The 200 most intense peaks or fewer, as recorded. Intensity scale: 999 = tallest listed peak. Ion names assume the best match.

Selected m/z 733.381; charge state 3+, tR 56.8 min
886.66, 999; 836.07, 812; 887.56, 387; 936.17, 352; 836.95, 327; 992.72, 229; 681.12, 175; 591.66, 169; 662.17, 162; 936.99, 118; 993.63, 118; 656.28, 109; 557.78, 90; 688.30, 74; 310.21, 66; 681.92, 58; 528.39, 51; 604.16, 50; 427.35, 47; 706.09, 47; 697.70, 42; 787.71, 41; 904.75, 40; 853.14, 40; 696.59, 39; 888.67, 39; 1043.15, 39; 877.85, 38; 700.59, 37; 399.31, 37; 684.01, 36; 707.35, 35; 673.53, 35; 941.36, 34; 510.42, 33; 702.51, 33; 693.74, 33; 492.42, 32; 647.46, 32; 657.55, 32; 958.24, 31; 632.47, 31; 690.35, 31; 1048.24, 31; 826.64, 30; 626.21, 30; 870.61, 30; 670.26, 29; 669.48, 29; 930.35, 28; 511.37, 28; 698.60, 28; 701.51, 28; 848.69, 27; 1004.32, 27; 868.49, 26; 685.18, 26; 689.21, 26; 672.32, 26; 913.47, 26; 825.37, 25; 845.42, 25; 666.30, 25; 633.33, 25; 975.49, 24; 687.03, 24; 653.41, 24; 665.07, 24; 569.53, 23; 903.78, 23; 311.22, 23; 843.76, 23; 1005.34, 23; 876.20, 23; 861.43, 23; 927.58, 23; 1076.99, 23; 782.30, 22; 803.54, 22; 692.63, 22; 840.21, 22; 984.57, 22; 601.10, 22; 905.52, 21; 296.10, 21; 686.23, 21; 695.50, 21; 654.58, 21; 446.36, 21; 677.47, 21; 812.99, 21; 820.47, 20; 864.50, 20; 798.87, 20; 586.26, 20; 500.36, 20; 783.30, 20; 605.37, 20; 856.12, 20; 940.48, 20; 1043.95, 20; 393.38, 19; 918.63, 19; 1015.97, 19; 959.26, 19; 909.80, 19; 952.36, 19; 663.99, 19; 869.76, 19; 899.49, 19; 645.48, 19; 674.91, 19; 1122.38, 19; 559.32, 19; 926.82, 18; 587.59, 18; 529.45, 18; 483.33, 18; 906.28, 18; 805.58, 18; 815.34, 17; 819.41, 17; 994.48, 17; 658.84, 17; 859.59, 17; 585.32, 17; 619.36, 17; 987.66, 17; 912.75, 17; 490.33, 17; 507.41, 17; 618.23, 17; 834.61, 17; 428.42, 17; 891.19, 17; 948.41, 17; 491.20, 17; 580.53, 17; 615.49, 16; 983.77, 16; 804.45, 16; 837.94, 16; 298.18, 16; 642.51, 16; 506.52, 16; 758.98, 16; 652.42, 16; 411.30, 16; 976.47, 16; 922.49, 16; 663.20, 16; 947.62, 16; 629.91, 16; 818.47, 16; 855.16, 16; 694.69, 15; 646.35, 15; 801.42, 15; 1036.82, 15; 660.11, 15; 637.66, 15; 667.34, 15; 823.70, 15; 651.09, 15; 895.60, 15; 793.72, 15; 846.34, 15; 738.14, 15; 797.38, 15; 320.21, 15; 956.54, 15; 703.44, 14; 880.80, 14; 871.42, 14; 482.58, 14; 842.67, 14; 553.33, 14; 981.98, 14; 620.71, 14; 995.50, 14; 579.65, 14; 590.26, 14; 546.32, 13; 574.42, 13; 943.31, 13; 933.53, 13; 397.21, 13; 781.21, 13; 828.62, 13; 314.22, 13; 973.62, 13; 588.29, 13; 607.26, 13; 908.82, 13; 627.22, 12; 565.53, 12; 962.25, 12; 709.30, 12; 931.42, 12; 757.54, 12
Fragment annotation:
mz,ion
446.36,y4
836.07,y14 2+
557.78,y14 3+
886.66,y15 2+ +T
591.66,y15 3+
936.17,y16 2+ +V
992.72,y17 2+ +L
662.17,y17 3+
427.35,b4
528.39,b5 +T
656.28,y17-H2O 3+
428.42,b4 iso1
529.45,b5 iso1
Top candidate: LTLVTPVC(cam)C(cam)TLDEHIAISR
Confidence: 0.99
Alternative assignments: nothing close
Calculated mass: 2197.1235 Da; Matched intensity: 38%; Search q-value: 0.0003; Source protein: protein-synthesizing GTPase (TCDM_05764, V5DEC0); Residues: 436-454; Observed mass: 2197.121 Da

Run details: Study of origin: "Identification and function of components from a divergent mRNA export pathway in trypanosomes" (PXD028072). The material is from Trypanosoma cruzi Dm28c. The sample: strain: Dm28c; genotype: wild type. For digestion, trypsin was used. Source instrument: LTQ Orbitrap XL ETD. Fragment masses are of low resolution, good to about 0.5 m/z.